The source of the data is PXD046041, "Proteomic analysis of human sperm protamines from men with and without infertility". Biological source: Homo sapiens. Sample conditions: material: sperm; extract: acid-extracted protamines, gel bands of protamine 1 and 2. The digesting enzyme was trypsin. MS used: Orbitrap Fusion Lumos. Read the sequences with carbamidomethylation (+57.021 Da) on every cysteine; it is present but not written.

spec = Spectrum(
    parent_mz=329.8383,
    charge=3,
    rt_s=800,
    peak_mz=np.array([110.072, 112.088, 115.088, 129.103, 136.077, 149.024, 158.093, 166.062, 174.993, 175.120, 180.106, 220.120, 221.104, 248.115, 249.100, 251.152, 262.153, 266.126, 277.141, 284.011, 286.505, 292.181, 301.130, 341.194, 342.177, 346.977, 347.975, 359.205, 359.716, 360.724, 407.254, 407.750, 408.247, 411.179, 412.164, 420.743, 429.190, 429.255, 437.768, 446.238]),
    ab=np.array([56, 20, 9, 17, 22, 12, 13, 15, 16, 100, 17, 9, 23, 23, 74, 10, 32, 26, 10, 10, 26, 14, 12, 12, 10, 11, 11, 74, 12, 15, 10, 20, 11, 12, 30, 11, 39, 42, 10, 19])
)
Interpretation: QHYLSPSR - 99%
PTMs: none
Share of listed intensity explained: 65%
Backbone bonds with an ion: 6 of 7
Species: Homo sapiens
Measured neutral mass: 986.493 Da
Peaks accounted for: {"110.072": "imm H", "112.088": "imm R-NH3", "136.077": "imm Y", "158.093": "y1-NH3", "175.120": "y1", "180.106": "y3^2", "248.115": "b2-H2O", "249.100": "b2-NH3", "262.153": "y2", "266.126": "b2", "301.130": "int HY", "341.194": "y3-H2O", "342.177": "y3-NH3", "359.205": "y3", "411.179": "b3-H2O", "412.164": "b3-NH3", "429.190": "b3", "446.238": "y4"}